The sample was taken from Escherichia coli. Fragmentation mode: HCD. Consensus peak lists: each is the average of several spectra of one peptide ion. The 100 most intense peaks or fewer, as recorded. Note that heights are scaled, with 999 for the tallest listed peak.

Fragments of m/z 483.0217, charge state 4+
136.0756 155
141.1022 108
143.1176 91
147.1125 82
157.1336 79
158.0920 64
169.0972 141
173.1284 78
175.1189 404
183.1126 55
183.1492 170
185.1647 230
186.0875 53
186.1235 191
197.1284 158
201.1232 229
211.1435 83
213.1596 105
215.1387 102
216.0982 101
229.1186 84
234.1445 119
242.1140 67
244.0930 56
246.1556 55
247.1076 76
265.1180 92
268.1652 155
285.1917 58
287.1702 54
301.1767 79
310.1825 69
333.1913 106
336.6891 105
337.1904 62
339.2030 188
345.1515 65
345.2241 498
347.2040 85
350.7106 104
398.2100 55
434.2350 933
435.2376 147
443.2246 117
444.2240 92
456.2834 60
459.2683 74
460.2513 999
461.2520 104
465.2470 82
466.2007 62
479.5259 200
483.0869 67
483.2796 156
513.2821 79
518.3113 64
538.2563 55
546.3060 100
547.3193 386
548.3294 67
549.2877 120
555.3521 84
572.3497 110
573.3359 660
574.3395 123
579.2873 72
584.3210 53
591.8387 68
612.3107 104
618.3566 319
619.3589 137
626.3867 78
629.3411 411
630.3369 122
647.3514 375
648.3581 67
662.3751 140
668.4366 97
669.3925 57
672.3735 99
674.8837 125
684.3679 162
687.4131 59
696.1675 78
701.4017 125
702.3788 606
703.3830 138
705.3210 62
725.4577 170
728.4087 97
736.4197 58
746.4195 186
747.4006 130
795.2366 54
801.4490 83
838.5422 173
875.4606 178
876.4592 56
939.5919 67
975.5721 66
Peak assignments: 175.1189 y(1) +R; 246.1556 y(2) +A; 347.2040 y(3) +T; 434.2350 y(4) +S; 547.3193 y(5) +I; 618.3566 y(6) +A; 747.4006 y(7) +E; 801.4490 y(15)²⁺; 213.1596 b(2) +LV; 456.2834 b(4) +DK; 555.3521 b(5) +V; 668.4366 b(6) +I; 725.4577 b(7) +G; 838.5422 b(8) +I; 939.5919 b(9) +T; 591.8387 b(11)²⁺ +NE; 158.0920 y(1)-NH3; 518.3113 b(10)-H2O²⁺; 647.3514 b(12)-H2O²⁺; 185.1647 a(2); 435.2376 y(4) isotope; 548.3294 y(5) isotope; 619.3589 y(6) isotope
Candidate: LVDKVIGITNEEAISTAR, high
PTMs: none
Molecular formula: C83H145N23O29
Monoisotopic mass: 1928.0579 Da
Source protein: Cysteine synthase A (cysK, P0ABK5)
Protein positions: 243-260
Order taken from the database: L1-V2, N10-E11